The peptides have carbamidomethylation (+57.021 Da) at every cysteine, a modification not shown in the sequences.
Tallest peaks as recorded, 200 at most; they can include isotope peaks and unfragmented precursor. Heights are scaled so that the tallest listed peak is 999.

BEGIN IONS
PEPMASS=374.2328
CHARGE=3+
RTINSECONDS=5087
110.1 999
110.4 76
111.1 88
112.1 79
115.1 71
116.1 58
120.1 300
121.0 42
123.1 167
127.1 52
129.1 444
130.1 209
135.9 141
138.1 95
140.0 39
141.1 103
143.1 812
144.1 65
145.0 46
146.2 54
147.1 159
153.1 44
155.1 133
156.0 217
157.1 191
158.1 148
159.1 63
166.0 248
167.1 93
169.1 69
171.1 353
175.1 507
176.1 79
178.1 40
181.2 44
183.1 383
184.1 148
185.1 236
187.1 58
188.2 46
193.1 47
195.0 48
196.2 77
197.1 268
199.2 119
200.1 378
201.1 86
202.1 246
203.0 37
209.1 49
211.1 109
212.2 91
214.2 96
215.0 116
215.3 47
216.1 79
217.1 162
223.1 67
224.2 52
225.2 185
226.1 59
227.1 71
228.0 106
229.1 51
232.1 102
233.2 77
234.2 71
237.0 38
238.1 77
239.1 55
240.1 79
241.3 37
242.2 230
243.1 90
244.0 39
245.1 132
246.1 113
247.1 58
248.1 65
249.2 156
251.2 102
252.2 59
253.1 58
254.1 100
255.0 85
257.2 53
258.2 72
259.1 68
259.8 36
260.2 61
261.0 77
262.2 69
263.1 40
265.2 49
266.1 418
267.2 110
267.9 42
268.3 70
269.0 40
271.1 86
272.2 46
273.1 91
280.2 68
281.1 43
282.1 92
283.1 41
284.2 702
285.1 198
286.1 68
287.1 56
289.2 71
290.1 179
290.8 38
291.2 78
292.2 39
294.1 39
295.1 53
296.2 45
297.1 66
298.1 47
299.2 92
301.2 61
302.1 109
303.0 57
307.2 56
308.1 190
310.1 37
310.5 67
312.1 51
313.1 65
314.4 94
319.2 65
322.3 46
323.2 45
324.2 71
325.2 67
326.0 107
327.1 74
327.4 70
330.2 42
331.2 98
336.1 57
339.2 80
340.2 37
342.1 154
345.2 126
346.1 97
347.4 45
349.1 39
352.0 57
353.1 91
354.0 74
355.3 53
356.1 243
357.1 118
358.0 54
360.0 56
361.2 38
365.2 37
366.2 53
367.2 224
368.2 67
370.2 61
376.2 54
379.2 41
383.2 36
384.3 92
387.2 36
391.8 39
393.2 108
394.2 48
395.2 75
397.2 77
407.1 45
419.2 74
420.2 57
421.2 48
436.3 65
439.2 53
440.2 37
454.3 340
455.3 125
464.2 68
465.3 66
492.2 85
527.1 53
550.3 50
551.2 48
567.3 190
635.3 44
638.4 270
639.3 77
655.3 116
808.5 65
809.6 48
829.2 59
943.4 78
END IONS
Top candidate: AQLGIALGLHK (0.99)
Calculated mass: 1119.6764 Da
Explained intensity: 27%
Backbone bonds with an ion: 9 of 10
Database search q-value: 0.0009
Protein: Translocation and assembly module subunit TamA (tamA, P0ADE5)
Location: 166-176
Organism: Escherichia coli
Measured neutral mass: 1119.677 Da
Peak identities: imm(H) (110.1); y1-18 (129.1); y2^2 (143.1); y1 (147.1); b2-17 (183.1); b2 (200.1); b5^2 (242.2); y2-18 (266.1); y2 (284.2); b4 (370.2); y3 (397.2); y4 (454.3); y4 isotope (455.3); y5 (567.3); y6 (638.4); y6 isotope (639.3); y8 (808.5)

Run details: In terms of species, the sample is from Escherichia coli. enzyme=trypsin. The instrument was Orbitrap Fusion Lumos. Low-resolution MS/MS; allow 0.5 m/z on fragment masses.